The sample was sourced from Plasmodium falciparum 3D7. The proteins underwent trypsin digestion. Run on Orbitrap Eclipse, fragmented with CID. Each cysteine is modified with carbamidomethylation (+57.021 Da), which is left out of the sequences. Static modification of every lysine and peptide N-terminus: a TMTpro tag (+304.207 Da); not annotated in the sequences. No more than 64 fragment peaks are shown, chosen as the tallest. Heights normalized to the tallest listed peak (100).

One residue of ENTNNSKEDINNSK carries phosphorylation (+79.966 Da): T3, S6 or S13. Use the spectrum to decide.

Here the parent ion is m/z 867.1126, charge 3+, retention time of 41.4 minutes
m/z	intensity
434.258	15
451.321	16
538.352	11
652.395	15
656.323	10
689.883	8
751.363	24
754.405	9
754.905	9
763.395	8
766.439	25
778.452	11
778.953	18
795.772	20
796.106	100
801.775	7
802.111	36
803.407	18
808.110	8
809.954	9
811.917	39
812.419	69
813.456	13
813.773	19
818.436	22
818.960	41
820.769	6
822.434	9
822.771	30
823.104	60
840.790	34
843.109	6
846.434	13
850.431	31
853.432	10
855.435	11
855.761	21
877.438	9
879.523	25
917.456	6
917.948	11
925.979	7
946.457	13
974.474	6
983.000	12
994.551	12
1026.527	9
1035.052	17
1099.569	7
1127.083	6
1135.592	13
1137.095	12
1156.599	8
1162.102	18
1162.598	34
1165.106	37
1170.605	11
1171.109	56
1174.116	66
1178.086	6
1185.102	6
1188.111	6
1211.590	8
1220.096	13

Checked against b4 at 763.395 and b5 at 877.438: S6 fits, no fit for T3. Putting the modification on S6 matches y3 at 652.395, y4 at 766.439 and y5 at 879.523; putting it on S13 does not. The modification lies on S6, hence ENTNNS(+79.97)KEDINNSK.

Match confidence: 0.95
Annotation:
y1 451.321
y2 538.352
y3 652.395
y4 766.439
y5 879.523
y6 994.551
y8²⁺ 778.452
y12²⁺ 1026.527
b1 434.258
b4 763.395
b5 877.438
b10²⁺ 917.456
b11²⁺ 974.474
y9-NH3²⁺ 853.432
b6-H3PO4 946.457
b7-H3PO4²⁺ 689.883
b8-H3PO4²⁺ 754.405
b9-H3PO4²⁺ 811.917
b8-H3PO4²⁺ M+1 754.905
y8²⁺ M+1 778.953
b9-H3PO4²⁺ M+1 812.419